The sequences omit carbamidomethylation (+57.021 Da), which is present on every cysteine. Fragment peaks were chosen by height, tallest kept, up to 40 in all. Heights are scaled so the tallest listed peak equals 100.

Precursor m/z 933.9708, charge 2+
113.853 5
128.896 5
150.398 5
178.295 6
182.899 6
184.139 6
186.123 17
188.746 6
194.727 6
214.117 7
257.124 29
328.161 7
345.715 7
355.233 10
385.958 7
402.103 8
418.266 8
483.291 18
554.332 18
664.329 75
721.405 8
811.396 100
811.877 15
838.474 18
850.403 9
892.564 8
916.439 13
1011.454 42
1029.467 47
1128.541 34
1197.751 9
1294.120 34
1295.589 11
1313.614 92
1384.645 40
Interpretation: IIQQAGQVW[+31.9898]FPDSAFK [40%]; alternatively other [60%]
Observed mass: 1865.927 Da
Peaks accounted for: int. QQ at 257.124 | int. QQA at 328.161 | b3 at 355.233 | b4 at 483.291 | b5 at 554.332 | y6 at 664.329 | b7-H2O at 721.405 | y7 at 811.396 | y14-H2O(2+) at 811.877 | b8 at 838.474 | y8-H2O at 1011.454 | y8 at 1029.467 | y9 at 1128.541 | y11 at 1313.614 | y12 at 1384.645

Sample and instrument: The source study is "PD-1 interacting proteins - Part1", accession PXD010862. Source organism: Mus musculus. The sample: material: CD4+ effector T cells; extract: Strep-Tactin affinity purification of PD-1 complexes. The peptides come from proteins digested with trypsin. Measurements were performed with Orbitrap Fusion Lumos as the instrument. These are deconvoluted peaks, so an ion of higher charge, the precursor included, can appear at its 1+ m/z.